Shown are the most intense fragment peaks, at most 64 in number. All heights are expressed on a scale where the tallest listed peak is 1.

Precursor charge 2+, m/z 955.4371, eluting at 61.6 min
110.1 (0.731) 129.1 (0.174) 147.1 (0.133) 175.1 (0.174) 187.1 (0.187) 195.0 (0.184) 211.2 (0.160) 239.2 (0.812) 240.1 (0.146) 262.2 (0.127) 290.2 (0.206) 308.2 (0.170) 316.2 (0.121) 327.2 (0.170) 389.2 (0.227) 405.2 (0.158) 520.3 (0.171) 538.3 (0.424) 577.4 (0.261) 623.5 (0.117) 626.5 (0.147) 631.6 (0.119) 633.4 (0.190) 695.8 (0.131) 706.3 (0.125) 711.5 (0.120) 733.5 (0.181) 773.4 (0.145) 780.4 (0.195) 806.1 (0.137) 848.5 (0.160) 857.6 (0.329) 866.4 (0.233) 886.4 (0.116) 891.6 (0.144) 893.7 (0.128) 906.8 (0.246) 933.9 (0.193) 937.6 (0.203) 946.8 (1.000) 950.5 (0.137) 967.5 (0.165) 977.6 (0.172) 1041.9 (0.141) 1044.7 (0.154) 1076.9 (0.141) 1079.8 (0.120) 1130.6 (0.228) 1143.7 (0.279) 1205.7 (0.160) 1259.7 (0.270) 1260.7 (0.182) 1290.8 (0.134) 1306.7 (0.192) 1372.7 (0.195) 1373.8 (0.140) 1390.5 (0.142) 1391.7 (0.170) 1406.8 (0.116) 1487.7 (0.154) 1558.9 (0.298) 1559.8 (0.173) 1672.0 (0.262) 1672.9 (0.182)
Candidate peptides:
* HTIADIEYTC(cam)EGMLEK | high, 99%
Mods: carbamidomethylation on C10
Precursor error: -0.1 ppm
Explained intensity: 53%
Bonds covered: 12 of 15
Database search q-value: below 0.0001
Source protein: Myosin-B/C (O00936)
Location: 595-610
Residues the ladder does not order: H1-T2, G12-M13, L14-E15
Interpreted peaks: 946.8 [p-H2O²⁺] | 239.2 [b2] | 538.3 [b5] | 1558.9 [y13] | 1259.7 [y10] | 1672.0 [y14] | 577.4 [y5] | 866.4 [y7] | 1130.6 [y9] | 389.2 [y3] | 1372.7 [y11] | 780.4 [b7] | 633.4 [b6-H2O] | 1260.7 [y10 isotope] | 1672.9 [y14 isotope] | 129.1 [y1-H2O] | 1559.8 [y13 isotope] | 520.3 [b5-H2O or y4] | 967.5 [y8] | 848.5 [y7-H2O] | 211.2 [a2] | 405.2 [b4-H2O] | 1044.7 [b9] | 1487.7 [y12] | 1373.8 [y11 isotope] | 950.5 [y8-NH3] | 147.1 [y1] | 706.3 [y6] | 623.5 [a6]

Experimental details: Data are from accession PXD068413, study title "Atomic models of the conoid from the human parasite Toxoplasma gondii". Taxonomy: Toxoplasma gondii. Protease used: trypsin. Analysis was carried out on Orbitrap Eclipse. Fragment masses are of low resolution, good to about 0.5 m/z.